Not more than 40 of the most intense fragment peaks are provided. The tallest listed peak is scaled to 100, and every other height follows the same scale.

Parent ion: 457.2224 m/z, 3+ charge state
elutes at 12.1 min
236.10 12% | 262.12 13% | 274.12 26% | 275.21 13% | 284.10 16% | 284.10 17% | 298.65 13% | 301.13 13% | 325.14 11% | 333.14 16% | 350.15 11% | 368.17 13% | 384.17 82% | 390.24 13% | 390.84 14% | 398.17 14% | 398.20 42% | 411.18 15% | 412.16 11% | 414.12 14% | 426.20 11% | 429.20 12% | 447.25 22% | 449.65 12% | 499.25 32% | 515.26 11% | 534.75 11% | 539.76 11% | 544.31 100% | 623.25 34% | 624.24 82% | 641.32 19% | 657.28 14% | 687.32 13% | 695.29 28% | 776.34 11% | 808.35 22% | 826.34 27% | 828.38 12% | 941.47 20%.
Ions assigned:
274.12,b2-H2O
275.21,y2
301.13,int. YH
390.24,y3
398.20,int. PGDK
411.18,b3-H2O
412.16,b3-NH3
429.20,b3
447.25,y4
539.76,y10++
544.31,y5
623.25,b5-H2O
624.24,b5-NH3
641.32,y6-NH3
695.29,b6-NH3
808.35,b7-H2O
826.34,b7
941.47,y9
Rank 1: QYHPDANPGDKK
Assignment confidence: 0.99
Next best: none
Chemical formula: C59H88N18O20
Calculated mass: 1368.6422 Da
Precursor error: +2.3 ppm
Bonds covered: 6 of 11
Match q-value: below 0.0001
Order not shown by the fragments: Q1-Y2, P4-N7

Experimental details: In terms of species, the sample is from Caulobacter vibrioides NA1000. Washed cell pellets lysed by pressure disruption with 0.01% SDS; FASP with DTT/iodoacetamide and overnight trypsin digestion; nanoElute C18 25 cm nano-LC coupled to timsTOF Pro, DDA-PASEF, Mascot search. Experimental condition: strain: NA1000; material: whole cells. Proteins were subjected to digestion with trypsin. Acquisition instrument: timsTOF Pro.